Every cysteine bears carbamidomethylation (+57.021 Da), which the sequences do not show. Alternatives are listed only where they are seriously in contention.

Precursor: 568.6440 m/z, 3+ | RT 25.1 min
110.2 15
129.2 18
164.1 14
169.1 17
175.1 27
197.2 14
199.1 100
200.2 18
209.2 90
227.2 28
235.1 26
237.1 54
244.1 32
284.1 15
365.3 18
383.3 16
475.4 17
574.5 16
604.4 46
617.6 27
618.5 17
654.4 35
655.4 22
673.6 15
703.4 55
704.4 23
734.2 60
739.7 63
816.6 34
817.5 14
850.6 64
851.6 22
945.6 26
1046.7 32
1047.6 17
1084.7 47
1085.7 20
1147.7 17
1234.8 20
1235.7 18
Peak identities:
m/z 175.1: y(1) +R
m/z 475.4: y(4) +TAK
m/z 604.4: y(5) +E
m/z 703.4: y(6) +V
m/z 816.6: y(7) +I
m/z 945.6: y(8) +E
m/z 1046.7: y(9) +T
m/z 1147.7: y(10) +T
m/z 574.5: y(10)++
m/z 383.3: y(10)+++
m/z 1234.8: y(11) +S
m/z 739.7: y(13)++ +DQ
m/z 227.2: b(2) +LI
m/z 209.2: b(2)-H2O
m/z 199.1: a(2)
m/z 704.4: y(6) M+1
m/z 817.5: y(7) M+1
m/z 1047.6: y(9) M+1
m/z 1235.7: y(11) M+1
Proposed sequence: LIDQSTTEIVETAKR [99%]
Formula: C72H126N20O27 | Calculated monoisotopic mass: 1702.9101 Da | Explained intensity: 54% | Cleavages seen: 10 of 14 | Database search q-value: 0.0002 | Protein: Small ribosomal subunit protein uS10 (rpsJ, P57592) | Order not shown by the fragments: D3-Q4, T12-K14

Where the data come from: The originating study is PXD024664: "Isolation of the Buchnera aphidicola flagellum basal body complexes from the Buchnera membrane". The analysed material came from Buchnera aphidicola str. APS (Acyrthosiphon pisum). Recorded for this sample: strain: APS (symbiont of Acyrthosiphon pisum); material: Buchnera cells isolated from pea aphids; host: Acyrthosiphon pisum line LSR1, 4th instar. The digestion used trypsin. MS instrument: Orbitrap Fusion. Low-resolution MS/MS; allow 0.5 m/z on fragment masses.